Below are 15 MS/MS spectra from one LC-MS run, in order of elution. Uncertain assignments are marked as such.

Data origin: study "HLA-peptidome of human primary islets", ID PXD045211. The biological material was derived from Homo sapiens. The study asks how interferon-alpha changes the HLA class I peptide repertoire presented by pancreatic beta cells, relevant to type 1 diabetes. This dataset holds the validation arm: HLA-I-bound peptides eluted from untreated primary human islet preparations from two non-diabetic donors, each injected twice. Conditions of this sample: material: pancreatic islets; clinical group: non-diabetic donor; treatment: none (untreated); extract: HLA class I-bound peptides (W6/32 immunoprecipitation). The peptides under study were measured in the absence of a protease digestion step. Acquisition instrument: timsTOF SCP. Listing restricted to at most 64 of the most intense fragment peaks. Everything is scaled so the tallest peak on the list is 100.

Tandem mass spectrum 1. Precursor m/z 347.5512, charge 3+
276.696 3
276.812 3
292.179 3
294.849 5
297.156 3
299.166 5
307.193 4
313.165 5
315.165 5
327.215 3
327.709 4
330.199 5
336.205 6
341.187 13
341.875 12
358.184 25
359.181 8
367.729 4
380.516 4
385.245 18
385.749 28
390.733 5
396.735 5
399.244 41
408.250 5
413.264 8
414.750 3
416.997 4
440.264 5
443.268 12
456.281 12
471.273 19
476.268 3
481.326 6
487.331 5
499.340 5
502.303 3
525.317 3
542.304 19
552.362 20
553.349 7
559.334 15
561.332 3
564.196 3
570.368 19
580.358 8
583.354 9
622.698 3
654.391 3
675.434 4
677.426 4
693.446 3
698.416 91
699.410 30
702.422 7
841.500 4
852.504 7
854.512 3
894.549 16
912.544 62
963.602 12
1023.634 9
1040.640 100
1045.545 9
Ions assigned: y4 at 499.340, y5 +A at 570.368, y7 +QR at 854.512, b3 +VSQ at 315.165, b4 +R at 471.273, b5 +A at 542.304, b6 +R at 698.416, b7++ +V at 399.244, b8 +P at 894.549, y4-H2O at 481.326, y5-NH3 at 553.349, b3-H2O at 297.156, b6-NH3++ at 341.187, b7-NH3++ at 390.733, prec-NH3+++ at 341.875, prec at 1040.640, internal-ARV at 327.215, b6 M+1 at 699.410
Candidate: VSQRARVPK [0.65]; alternatively AGAAKAKKPAGA [0.20]
Another sequence also explains some of the peaks.
Neutral mass: 1039.632 Da

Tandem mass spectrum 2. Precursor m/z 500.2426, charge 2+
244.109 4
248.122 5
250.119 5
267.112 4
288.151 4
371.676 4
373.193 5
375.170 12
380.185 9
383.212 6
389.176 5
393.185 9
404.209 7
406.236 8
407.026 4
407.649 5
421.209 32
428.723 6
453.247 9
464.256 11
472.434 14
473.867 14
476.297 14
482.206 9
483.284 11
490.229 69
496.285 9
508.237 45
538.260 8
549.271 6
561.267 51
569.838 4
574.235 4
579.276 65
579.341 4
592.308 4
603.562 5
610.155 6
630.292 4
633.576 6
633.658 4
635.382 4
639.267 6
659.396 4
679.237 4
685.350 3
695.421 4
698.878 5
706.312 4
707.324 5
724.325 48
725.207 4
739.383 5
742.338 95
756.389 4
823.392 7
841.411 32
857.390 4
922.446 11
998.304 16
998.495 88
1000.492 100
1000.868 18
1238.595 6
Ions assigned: y7 at 742.338, y8 +V at 841.411, b4 at 421.209, b5 +S at 508.237, b6 +A at 579.276, y7-H2O at 724.325, y8-H2O at 823.392, b5-H2O at 490.229, b6-H2O at 561.267
Candidate: ASVYSAASPF [0.75]
Neutral mass: 998.471 Da

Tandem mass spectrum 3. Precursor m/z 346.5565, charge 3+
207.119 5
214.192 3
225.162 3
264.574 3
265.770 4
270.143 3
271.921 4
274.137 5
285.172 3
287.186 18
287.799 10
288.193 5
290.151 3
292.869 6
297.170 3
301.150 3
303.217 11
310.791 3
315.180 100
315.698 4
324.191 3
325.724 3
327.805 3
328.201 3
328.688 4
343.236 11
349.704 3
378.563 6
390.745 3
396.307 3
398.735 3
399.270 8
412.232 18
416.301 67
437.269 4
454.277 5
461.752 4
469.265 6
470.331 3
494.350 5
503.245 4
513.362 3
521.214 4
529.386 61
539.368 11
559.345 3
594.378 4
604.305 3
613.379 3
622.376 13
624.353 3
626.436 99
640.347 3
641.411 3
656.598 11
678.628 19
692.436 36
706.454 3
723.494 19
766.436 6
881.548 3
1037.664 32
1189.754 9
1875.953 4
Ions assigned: y2 +KR at 303.217, y3 +L at 416.301, y4 +L at 529.386, y5 +P at 626.436, y6 +P at 723.494, y8 +SA at 881.548, b3 +RSA at 315.180, b4 +P at 412.232, b6 +PL at 622.376, y3-NH3 at 399.270, y6-NH3 at 706.454, b3-H2O at 297.170, a3 at 287.186, a6 at 594.378, prec at 1037.664, a3 M+1 at 288.193
Candidate: RSAPPLLKR [0.95]
Modified residues: none
Precursor mass error: -2.8 ppm
Intensity explained: 64%
Protein match: Centrosomal protein of 162 kDa (CEP162, Q5TB80)
Residues: 492-500
Neutral mass: 1036.648 Da

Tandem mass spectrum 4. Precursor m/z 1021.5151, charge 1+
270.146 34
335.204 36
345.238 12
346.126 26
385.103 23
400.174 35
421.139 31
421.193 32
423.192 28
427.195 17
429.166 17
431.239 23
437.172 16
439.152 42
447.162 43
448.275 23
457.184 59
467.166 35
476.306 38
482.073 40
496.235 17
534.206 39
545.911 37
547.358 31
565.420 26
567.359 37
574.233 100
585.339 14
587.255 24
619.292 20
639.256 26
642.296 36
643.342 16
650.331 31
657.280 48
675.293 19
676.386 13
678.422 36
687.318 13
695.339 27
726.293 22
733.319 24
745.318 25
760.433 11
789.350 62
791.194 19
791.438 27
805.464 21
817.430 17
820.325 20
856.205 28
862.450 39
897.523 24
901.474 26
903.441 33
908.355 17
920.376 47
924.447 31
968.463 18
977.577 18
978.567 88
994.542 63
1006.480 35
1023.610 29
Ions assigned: y3 +TSK at 335.204, y4 +L at 448.275, y5 +V at 547.358, y6 +E at 676.386, y7 +D at 791.438, b3 +TED at 346.126, b5 +EV at 574.233, b6 +L at 687.318, y4-NH3 at 431.239, y8-NH3 at 903.441
Candidate: TEDEVLTSK [0.90]
Modified residues: none
Precursor mass error: +10.1 ppm
Intensity explained: 17%
Protein match: Telomerase RNA component interacting RNase (TRIR, Q9BQ61)
Residues: 138-146
Neutral mass: 1020.508 Da

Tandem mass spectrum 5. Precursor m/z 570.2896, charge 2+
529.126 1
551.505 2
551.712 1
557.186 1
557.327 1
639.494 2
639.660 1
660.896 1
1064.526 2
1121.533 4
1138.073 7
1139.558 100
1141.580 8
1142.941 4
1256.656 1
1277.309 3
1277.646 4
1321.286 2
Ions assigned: -
Candidate: unknown
Neutral mass: 1138.565 Da

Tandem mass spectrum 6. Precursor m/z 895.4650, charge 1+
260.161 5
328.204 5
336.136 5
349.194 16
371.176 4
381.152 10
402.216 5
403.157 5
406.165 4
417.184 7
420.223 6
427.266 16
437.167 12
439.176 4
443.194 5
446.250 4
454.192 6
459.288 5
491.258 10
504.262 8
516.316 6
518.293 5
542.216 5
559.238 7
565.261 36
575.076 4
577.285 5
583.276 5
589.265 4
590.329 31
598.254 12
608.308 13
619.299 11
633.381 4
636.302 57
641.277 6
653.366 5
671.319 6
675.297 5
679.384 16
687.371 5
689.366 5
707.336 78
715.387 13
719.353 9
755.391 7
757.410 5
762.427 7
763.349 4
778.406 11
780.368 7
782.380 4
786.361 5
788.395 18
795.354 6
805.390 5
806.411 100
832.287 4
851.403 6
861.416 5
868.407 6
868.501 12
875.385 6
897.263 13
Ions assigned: y3 +AVA at 260.161, y5 +KA at 459.288, y6 +G at 516.316, y7 +Y at 679.384, b4 at 437.167, b5 +K at 565.261, b6 +A at 636.302, b7 +A at 707.336, b8 +V at 806.411, b8-H2O at 788.395, a6 at 608.308, a8 at 778.406, internal-GKAA at 328.204, internal-YGKA at 420.223
Candidate: SEYGKAAVA [0.95]
Modified residues: none
Precursor mass error: +14.5 ppm
Intensity explained: 51%
Protein match: Gamma-soluble NSF attachment protein (NAPG, Q99747)
Residues: 36-44
Neutral mass: 894.458 Da

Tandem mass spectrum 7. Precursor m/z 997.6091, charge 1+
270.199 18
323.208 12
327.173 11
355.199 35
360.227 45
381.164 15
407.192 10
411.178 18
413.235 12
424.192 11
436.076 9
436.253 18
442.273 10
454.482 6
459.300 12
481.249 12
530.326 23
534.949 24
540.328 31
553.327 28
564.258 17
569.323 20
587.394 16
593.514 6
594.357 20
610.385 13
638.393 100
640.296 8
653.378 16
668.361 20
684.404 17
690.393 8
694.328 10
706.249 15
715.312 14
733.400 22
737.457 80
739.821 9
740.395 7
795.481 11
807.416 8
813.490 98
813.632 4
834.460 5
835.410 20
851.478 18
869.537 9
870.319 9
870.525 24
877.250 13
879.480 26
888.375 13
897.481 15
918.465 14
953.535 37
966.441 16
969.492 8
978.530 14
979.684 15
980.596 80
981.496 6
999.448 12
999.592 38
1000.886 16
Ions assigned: y3 +VNK at 360.227, y4 +V at 459.300, y5 +K at 587.394, y7 +PE at 813.490, b6 at 638.393, b7 +V at 737.457, y4-NH3 at 442.273, y7-H2O at 795.481, prec-NH3 at 980.596, internal-PEK at 355.199
Candidate: ALPEKVVNK [0.95]
Modified residues: none
Precursor mass error: +5.1 ppm
Intensity explained: 37%
Protein match: AT-rich interactive domain-containing protein 4B (ARID4B, Q4LE39)
Residues: 407-415
Neutral mass: 996.602 Da

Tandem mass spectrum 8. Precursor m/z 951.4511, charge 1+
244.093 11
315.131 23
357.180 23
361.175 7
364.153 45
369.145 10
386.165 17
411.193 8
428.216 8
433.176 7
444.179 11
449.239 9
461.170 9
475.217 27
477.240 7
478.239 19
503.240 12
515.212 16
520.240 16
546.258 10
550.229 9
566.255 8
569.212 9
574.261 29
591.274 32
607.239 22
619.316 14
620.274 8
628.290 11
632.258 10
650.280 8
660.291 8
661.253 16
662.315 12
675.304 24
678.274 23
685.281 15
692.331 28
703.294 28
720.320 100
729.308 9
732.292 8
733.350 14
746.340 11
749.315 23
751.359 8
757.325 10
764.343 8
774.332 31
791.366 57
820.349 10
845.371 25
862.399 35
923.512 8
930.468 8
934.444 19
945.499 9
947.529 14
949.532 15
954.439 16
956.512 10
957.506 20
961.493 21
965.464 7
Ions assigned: y4 at 361.175, y5 +N at 475.217, y7 +YI at 751.359, b3 +AEY at 364.153, b4 +I at 477.240, b5 +N at 591.274, b6 +E at 720.320, b7 +A at 791.366, b8 +A at 862.399, y7-H2O at 733.350, b5-NH3 at 574.261, b6-NH3 at 703.294, b7-NH3 at 774.332, b8-NH3 at 845.371, a4 at 449.239, a6 at 692.331, prec-NH3 at 934.444, internal-NE at 244.093, internal-NEA at 315.131, internal-INE at 357.180, internal-NEAA at 386.165, internal-INEA at 428.216, internal-EYIN at 520.240
Candidate: AEYINEAAA [0.95]
Modified residues: none
Precursor mass error: +9.8 ppm
Intensity explained: 54%
Protein match: Transmembrane protein 18 (TMEM18, Q96B42)
Residues: 66-74
Neutral mass: 950.444 Da

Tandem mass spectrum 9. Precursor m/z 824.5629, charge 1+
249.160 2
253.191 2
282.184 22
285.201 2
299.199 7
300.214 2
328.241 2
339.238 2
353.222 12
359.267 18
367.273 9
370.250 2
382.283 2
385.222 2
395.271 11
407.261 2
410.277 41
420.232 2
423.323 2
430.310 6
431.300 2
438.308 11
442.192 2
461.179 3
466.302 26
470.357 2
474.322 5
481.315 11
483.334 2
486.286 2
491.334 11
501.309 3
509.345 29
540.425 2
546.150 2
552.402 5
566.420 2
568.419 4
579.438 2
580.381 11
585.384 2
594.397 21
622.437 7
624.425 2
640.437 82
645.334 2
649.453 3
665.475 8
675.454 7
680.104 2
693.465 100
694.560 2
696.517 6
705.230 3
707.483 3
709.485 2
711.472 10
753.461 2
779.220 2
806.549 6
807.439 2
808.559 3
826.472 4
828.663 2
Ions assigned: y3 +KVI at 359.267, y4 +A at 430.310, y6 +PL at 640.437, y7 +A at 711.472, b3 +LAP at 282.184, b4 +L at 395.271, b5 +A at 466.302, b6 +K at 594.397, b7 +V at 693.465, b7-H2O at 675.454, a4 at 367.273, a5 at 438.308, a7 at 665.475, prec-H2O at 806.549, internal-APLA at 353.222, internal-PLAK at 410.277, internal-PLAKV at 509.345
Candidate: LAPLAKVI [0.95]
Modified residues: none
Precursor mass error: +3.0 ppm
Intensity explained: 74%
Neutral mass: 823.556 Da

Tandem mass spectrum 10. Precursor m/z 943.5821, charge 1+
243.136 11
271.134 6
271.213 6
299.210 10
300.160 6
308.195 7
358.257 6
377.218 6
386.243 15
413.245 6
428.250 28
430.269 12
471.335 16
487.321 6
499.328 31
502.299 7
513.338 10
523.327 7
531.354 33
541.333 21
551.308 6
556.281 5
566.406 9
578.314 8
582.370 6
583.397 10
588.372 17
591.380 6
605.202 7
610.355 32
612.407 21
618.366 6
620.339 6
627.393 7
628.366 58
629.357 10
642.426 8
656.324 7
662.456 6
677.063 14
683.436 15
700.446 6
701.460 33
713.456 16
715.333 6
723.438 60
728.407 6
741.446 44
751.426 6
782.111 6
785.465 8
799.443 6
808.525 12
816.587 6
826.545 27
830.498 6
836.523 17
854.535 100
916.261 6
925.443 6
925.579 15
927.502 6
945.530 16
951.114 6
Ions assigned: y5 at 531.354, y6 +G at 588.372, y7 +L at 701.460, y8 +E at 830.498, b2 +IE at 243.136, b4 +LG at 413.245, b5 +K at 541.333, b6 +S at 628.366, b7 +L at 741.446, b8 +L at 854.535, y5-H2O at 513.338, y7-H2O at 683.436, b5-H2O at 523.327, b6-H2O at 610.355, b7-H2O at 723.438, b8-H2O at 836.523, a7 at 713.456, a8 at 826.545, prec-H2O at 925.579, internal-LGK at 299.210, internal-ELG at 300.160, internal-LGKS at 386.243, internal-ELGK at 428.250
Candidate: IELGKSLLA [0.98]
Modified residues: none
Precursor mass error: -0.2 ppm
Intensity explained: 63%
Protein match: Spectrin beta chain, non-erythrocytic 1 (SPTBN1, Q01082)
Residues: 1971-1979
Neutral mass: 942.575 Da

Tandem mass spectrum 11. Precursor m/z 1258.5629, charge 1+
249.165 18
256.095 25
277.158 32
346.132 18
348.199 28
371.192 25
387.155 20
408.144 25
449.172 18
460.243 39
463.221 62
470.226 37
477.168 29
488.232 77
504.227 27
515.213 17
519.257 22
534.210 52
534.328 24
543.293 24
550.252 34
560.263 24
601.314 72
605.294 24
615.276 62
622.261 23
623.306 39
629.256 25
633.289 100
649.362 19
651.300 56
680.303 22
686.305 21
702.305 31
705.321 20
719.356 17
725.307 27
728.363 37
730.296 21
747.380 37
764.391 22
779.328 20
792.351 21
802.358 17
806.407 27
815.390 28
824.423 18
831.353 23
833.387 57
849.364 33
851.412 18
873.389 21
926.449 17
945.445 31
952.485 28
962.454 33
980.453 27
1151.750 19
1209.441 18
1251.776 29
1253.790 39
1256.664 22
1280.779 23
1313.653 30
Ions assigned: y3 +EEM at 408.144, b2 +YL at 277.158, b3 +A at 348.199, b4 +D at 463.221, b5 +S at 550.252, b6 +T at 651.300, b7 +L at 764.391, b8 +S at 851.412, b9 +E at 980.453, y4-H2O at 477.168, b6-H2O at 633.289, b8-H2O at 833.387, b9-H2O at 962.454, a2 at 249.165, a6 at 623.306
Candidate: YLADSTLSEEM [0.98]
Modified residues: none
Precursor mass error: +9.6 ppm
Intensity explained: 30%
Protein match: DNA-dependent protein kinase catalytic subunit (PRKDC, P78527)
Residues: 2030-2040
Neutral mass: 1257.556 Da

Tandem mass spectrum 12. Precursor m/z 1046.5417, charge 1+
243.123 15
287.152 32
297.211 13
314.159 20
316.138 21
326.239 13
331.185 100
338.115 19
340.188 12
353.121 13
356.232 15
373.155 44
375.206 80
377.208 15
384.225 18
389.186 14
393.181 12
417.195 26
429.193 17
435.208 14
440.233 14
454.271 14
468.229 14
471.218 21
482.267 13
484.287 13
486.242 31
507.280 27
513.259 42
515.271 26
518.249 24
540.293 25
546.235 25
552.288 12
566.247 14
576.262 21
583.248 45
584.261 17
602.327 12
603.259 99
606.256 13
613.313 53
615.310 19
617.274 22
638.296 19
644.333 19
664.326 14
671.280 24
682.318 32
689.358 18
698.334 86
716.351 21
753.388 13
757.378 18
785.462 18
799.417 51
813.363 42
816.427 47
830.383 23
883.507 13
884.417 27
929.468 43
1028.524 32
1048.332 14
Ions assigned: y7 at 816.427, b3 +MVW at 417.195, b4 +E at 546.235, b5 +G at 603.259, b6 +L at 716.351, b7 +N at 830.383, b8 +V at 929.468, y5-NH3 at 484.287, y6-NH3 at 613.313, y7-NH3 at 799.417, b6-H2O at 698.334, b7-NH3 at 813.363, a4 at 518.249, prec-H2O at 1028.524, internal-WEG at 373.155, internal-GLNV at 384.225, internal-WEGL at 486.242
Candidate: MVWEGLNVV [0.95]
Modified residues: none
Precursor mass error: +7.4 ppm
Intensity explained: 40%
Neutral mass: 1045.534 Da

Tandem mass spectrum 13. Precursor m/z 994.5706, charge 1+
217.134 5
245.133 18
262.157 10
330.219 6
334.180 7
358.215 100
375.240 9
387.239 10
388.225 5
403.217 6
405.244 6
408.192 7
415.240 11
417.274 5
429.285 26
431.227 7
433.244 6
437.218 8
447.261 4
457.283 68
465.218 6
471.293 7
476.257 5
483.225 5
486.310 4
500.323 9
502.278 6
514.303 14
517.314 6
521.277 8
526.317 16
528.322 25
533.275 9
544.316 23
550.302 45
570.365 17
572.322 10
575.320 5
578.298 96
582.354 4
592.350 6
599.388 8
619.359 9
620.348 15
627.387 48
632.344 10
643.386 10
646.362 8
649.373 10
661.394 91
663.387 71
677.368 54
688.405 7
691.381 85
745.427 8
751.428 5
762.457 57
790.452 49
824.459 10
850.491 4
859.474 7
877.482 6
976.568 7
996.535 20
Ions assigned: y4 at 417.274, y6 +PF at 661.394, y7 +Y at 824.459, b3 +IGY at 334.180, b4 +P at 431.227, b5 +F at 578.298, b6 +L at 691.381, b7 +V at 790.452, b8 +S at 877.482, y6-H2O at 643.386, b8-H2O at 859.474, a5 at 550.302, a6 at 663.387, a7 at 762.457, prec-H2O at 976.568, internal-PFL at 358.215, internal-YPF at 408.192, internal-FLVS at 447.261, internal-PFLV at 457.283, internal-GYPF at 465.218, internal-YPFL at 521.277, internal-PFLVS at 544.316
Candidate: IGYPFLVSV [0.95]
Modified residues: none
Precursor mass error: +9.9 ppm
Intensity explained: 62%
Protein match: Ubiquitin carboxyl-terminal hydrolase 19 (USP19, O94966)
Residues: 838-846
Neutral mass: 993.563 Da

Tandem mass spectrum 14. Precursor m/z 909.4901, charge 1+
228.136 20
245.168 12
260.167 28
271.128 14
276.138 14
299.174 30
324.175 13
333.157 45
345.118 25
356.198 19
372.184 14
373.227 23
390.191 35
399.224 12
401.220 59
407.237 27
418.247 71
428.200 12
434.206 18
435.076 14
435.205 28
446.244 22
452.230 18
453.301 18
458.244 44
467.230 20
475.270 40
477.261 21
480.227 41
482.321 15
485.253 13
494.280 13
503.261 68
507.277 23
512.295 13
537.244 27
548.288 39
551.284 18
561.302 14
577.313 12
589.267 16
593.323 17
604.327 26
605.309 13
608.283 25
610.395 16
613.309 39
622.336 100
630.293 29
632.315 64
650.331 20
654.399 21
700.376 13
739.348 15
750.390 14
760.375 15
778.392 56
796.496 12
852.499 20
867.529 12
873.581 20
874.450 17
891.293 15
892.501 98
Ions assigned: y2 +QL at 260.167, y3 +F at 407.237, b3 +GLG at 228.136, b4 +A at 299.174, b5 +F at 446.244, b6 +G at 503.261, b7 +F at 650.331, b8 +Q at 778.392, b6-H2O at 485.253, b7-H2O at 632.315, b8-H2O at 760.375, a5 at 418.247, a6 at 475.270, a7 at 622.336, a8 at 750.390, internal-GAF at 276.138, internal-GFQ at 333.157, internal-FGFQ at 480.227
Candidate: GLGAFGFQL [0.95]
Modified residues: none
Precursor mass error: +7.9 ppm
Intensity explained: 40%
Protein match: 3'(2'),5'-bisphosphate nucleotidase 1 (BPNT1, O95861)
Residues: 174-182
Neutral mass: 908.483 Da

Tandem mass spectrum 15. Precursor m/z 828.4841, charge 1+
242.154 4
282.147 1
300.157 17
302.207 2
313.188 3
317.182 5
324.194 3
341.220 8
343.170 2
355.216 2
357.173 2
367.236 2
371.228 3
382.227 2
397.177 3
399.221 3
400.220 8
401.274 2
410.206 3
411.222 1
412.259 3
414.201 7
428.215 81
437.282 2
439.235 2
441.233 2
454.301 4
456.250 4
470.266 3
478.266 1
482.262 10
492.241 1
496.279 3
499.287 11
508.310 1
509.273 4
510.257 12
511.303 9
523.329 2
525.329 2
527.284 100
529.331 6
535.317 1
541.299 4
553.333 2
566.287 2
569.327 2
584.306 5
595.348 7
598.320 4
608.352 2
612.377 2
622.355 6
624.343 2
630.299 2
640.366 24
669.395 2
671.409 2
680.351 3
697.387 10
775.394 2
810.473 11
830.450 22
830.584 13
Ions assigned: y3 +LGL at 302.207, y4 +V at 401.274, y6 +GA at 529.331, b3 +ELG at 300.157, b4 +G at 357.173, b5 +A at 428.215, b6 +V at 527.284, b7 +L at 640.366, b8 +G at 697.387, b5-H2O at 410.206, b6-H2O at 509.273, b7-H2O at 622.355, a5 at 400.220, a6 at 499.287, a7 at 612.377, a8 at 669.395, prec-H2O at 810.473, internal-GAVL at 341.220
Candidate: ELGGAVLGL [0.75]; alternatively DLAAGVGLI [0.10]; alternatively AVEGAVVAL [0.05]; alternatively EGLGLGIGL [0.05]
Another sequence also explains some of the peaks.
Neutral mass: 827.477 Da